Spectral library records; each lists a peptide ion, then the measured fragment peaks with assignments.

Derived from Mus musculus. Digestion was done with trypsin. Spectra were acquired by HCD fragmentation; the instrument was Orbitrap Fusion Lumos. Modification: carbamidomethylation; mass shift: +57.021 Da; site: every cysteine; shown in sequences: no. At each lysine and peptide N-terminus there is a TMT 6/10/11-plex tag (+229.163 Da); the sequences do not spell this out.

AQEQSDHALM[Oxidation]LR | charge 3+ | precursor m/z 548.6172
mass=175.119; relInt=15; ann=y1
mass=209.103; relInt=6; ann=internal HA
mass=230.170; relInt=15; ann=cleaved tag
mass=288.203; relInt=6; ann=y2
mass=301.207; relInt=15; ann=b1
mass=346.714; relInt=14; ann=y6-CH4SO 2+
mass=371.240; relInt=11; ann=y3-CH4SO
mass=376.276; relInt=7
mass=378.713; relInt=9; ann=y6 2+
mass=429.266; relInt=36; ann=b2
mass=484.324; relInt=40; ann=y4-CH4SO
mass=490.244; relInt=7
mass=499.249; relInt=26
mass=503.926; relInt=7
mass=504.241; relInt=8; ann=b7-H2O 2+
mass=513.246; relInt=33; ann=b7 2+
mass=516.827; relInt=10
mass=521.281; relInt=14
mass=527.285; relInt=37; ann=prec-CH4SO 3+
mass=530.314; relInt=14; ann=a3
mass=555.362; relInt=73; ann=y5-CH4SO
mass=558.309; relInt=48; ann=b3
mass=575.335; relInt=11
mass=605.307; relInt=7; ann=b9 2+
mass=619.360; relInt=23; ann=y5
mass=658.372; relInt=7; ann=a4
mass=686.367; relInt=21; ann=b4
mass=692.421; relInt=33; ann=y6-CH4SO
mass=756.419; relInt=7; ann=y6
mass=773.399; relInt=11; ann=b5
mass=807.448; relInt=10; ann=y7-CH4SO
mass=816.442; relInt=6
mass=850.435; relInt=7
mass=870.416; relInt=7; ann=b6-H2O
mass=871.400; relInt=9; ann=b6-NH3
mass=888.426; relInt=100; ann=b6
mass=894.480; relInt=18; ann=y8-CH4SO
mass=938.498; relInt=18
mass=941.506; relInt=19
mass=1022.538; relInt=6; ann=y9-CH4SO
Chance of being right: 0.99

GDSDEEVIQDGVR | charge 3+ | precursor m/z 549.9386
mass=136.076; relInt=2
mass=158.092; relInt=5; ann=y1-NH3
mass=175.119; relInt=13; ann=y1
mass=178.203; relInt=20
mass=185.165; relInt=3
mass=230.170; relInt=10; ann=cleaved tag
mass=241.082; relInt=4
mass=242.150; relInt=3; ann=internal IQ
mass=248.181; relInt=7
mass=314.182; relInt=2; ann=y3-NH3
mass=331.209; relInt=45; ann=y3
mass=337.150; relInt=3
mass=344.213; relInt=3
mass=355.161; relInt=2
mass=376.276; relInt=6
mass=402.218; relInt=11; ann=b2
mass=429.209; relInt=4; ann=y4-NH3
mass=446.236; relInt=17; ann=y4
mass=471.240; relInt=3; ann=b3-H2O
mass=489.251; relInt=7; ann=b3
mass=517.827; relInt=10
mass=532.293; relInt=4
mass=556.283; relInt=6; ann=y5-H2O
mass=557.268; relInt=13; ann=y5-NH3
mass=574.294; relInt=40; ann=y5
mass=604.277; relInt=59; ann=b4
mass=605.349; relInt=3
mass=627.330; relInt=11
mass=687.378; relInt=53; ann=y6
mass=705.325; relInt=18; ann=a5
mass=733.320; relInt=51; ann=b5
mass=740.415; relInt=4
mass=786.447; relInt=17; ann=y7
mass=816.357; relInt=2
mass=834.367; relInt=31; ann=a6
mass=844.352; relInt=5; ann=b6-H2O
mass=862.362; relInt=100; ann=b6
mass=915.489; relInt=4; ann=y8
mass=933.435; relInt=7; ann=a7
mass=961.430; relInt=18; ann=b7
Chance of being right: 0.99

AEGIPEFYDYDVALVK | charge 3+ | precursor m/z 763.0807
mass=120.081; relInt=27; ann=imm(F)
mass=136.076; relInt=39; ann=imm(Y)
mass=178.203; relInt=45
mass=199.108; relInt=5; ann=internal PE-CO
mass=226.119; relInt=7
mass=227.103; relInt=16; ann=internal PE
mass=230.170; relInt=17; ann=cleaved tag
mass=235.108; relInt=8
mass=251.103; relInt=11; ann=internal YD-CO
mass=263.103; relInt=6
mass=279.098; relInt=12; ann=internal YD
mass=283.144; relInt=7
mass=293.113; relInt=3
mass=334.139; relInt=4
mass=374.171; relInt=9; ann=internal PEF
mass=376.276; relInt=63; ann=y1
mass=394.125; relInt=4; ann=internal DYD
mass=426.166; relInt=6; ann=internal FYD
mass=430.250; relInt=8; ann=b2
mass=475.344; relInt=42; ann=y2
mass=487.271; relInt=33; ann=b3
mass=505.319; relInt=12
mass=572.361; relInt=32; ann=a4
mass=588.429; relInt=33; ann=y3
mass=600.356; relInt=100; ann=b4
mass=618.403; relInt=9
mass=652.262; relInt=17; ann=internal PEFYD
mass=659.466; relInt=39; ann=y4
mass=746.461; relInt=5
mass=758.534; relInt=9; ann=y5
mass=798.457; relInt=5; ann=a6
mass=826.451; relInt=55; ann=b6
mass=873.562; relInt=6; ann=y6
mass=930.351; relInt=10
mass=945.524; relInt=7; ann=a7
mass=971.573; relInt=10
mass=973.520; relInt=28; ann=b7
mass=1136.583; relInt=5; ann=b8
mass=1251.610; relInt=15; ann=b9
mass=1529.699; relInt=6; ann=b11
Chance of being right: 0.99

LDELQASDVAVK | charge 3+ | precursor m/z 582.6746
mass=120.081; relInt=4
mass=136.076; relInt=8
mass=178.201; relInt=21
mass=187.108; relInt=4
mass=230.170; relInt=26; ann=cleaved tag
mass=256.093; relInt=6; ann=internal ASD-H2O
mass=274.103; relInt=4; ann=internal ASD
mass=343.254; relInt=5; ann=b1
mass=350.708; relInt=11
mass=376.276; relInt=86; ann=y1
mass=414.737; relInt=7
mass=435.896; relInt=6
mass=450.256; relInt=4
mass=458.281; relInt=20; ann=b2
mass=464.271; relInt=6
mass=475.344; relInt=64; ann=y2
mass=489.360; relInt=5
mass=504.335; relInt=6
mass=544.931; relInt=4
mass=546.382; relInt=74; ann=y3
mass=559.329; relInt=8; ann=a3
mass=566.976; relInt=4
mass=587.324; relInt=100; ann=b3
mass=593.313; relInt=12
mass=645.450; relInt=19; ann=y4
mass=672.413; relInt=12; ann=a4
mass=682.397; relInt=3; ann=b4-H2O
mass=700.408; relInt=74; ann=b4
mass=717.435; relInt=10
mass=760.477; relInt=12; ann=y5
mass=800.471; relInt=9; ann=a5
mass=828.466; relInt=54; ann=b5
mass=847.508; relInt=9; ann=y6
mass=854.997; relInt=9
mass=899.503; relInt=12; ann=b6
mass=918.546; relInt=5; ann=y7
mass=986.535; relInt=4; ann=b7
mass=1083.551; relInt=3; ann=b8-H2O
mass=1084.541; relInt=3; ann=b8-NH3
mass=1101.562; relInt=49; ann=b8
Chance of being right: 0.99

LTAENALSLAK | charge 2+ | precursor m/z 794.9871
mass=136.076; relInt=8
mass=175.119; relInt=8
mass=178.202; relInt=44
mass=230.170; relInt=100; ann=cleaved tag
mass=301.207; relInt=7
mass=315.259; relInt=21; ann=a1
mass=343.254; relInt=25; ann=b1
mass=376.276; relInt=40; ann=y1
mass=433.297; relInt=14
mass=444.302; relInt=13; ann=b2
mass=447.313; relInt=22; ann=y2
mass=515.339; relInt=10; ann=b3
mass=544.329; relInt=9
mass=560.397; relInt=11; ann=y3
mass=562.340; relInt=9
mass=615.367; relInt=14
mass=644.382; relInt=19; ann=b4
mass=647.429; relInt=19; ann=y4
mass=714.434; relInt=18
mass=758.424; relInt=18; ann=b5
mass=760.513; relInt=12; ann=y5
mass=762.456; relInt=20
mass=785.982; relInt=9; ann=prec-H2O 2+
mass=827.519; relInt=10
mass=829.461; relInt=29; ann=b6
mass=831.550; relInt=10; ann=y6
mass=875.541; relInt=10
mass=914.550; relInt=11; ann=a7
mass=942.546; relInt=18; ann=b7
mass=945.592; relInt=11; ann=y7
mass=1029.578; relInt=16; ann=b8
mass=1074.636; relInt=8; ann=y8
mass=1145.673; relInt=8; ann=y9
mass=1213.698; relInt=11; ann=b10
mass=1246.721; relInt=31; ann=y10
mass=1359.803; relInt=12
mass=1430.838; relInt=15
mass=1431.833; relInt=23
mass=1433.843; relInt=17
mass=1434.843; relInt=29
Chance of being right: 0.99

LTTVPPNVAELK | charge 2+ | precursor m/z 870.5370
mass=155.081; relInt=15
mass=169.133; relInt=28
mass=178.198; relInt=15
mass=178.205; relInt=34
mass=209.140; relInt=10
mass=230.170; relInt=71; ann=cleaved tag
mass=284.124; relInt=9
mass=312.155; relInt=30
mass=315.259; relInt=12; ann=a1
mass=343.254; relInt=19; ann=b1
mass=369.177; relInt=13
mass=370.208; relInt=10
mass=376.276; relInt=50; ann=y1
mass=444.302; relInt=18; ann=b2
mass=469.287; relInt=9
mass=489.360; relInt=22; ann=y2
mass=501.323; relInt=13
mass=527.339; relInt=17; ann=b3-H2O
mass=539.339; relInt=13
mass=545.350; relInt=63; ann=b3
mass=548.832; relInt=15; ann=y8 2+
mass=583.844; relInt=12
mass=600.392; relInt=9; ann=y3-H2O
mass=608.303; relInt=12; ann=internal PPNVAE
mass=616.423; relInt=20; ann=a4
mass=618.402; relInt=12; ann=y3
mass=626.407; relInt=16; ann=b4-H2O
mass=644.418; relInt=43; ann=b4
mass=652.423; relInt=9
mass=689.439; relInt=15; ann=y4
mass=850.947; relInt=15
mass=902.550; relInt=11; ann=y6
mass=963.492; relInt=9
mass=963.994; relInt=23
mass=992.004; relInt=17
mass=992.505; relInt=56
mass=999.602; relInt=25; ann=y7
mass=1049.047; relInt=18
mass=1096.655; relInt=100; ann=y8
mass=1106.561; relInt=10
Chance of being right: 0.99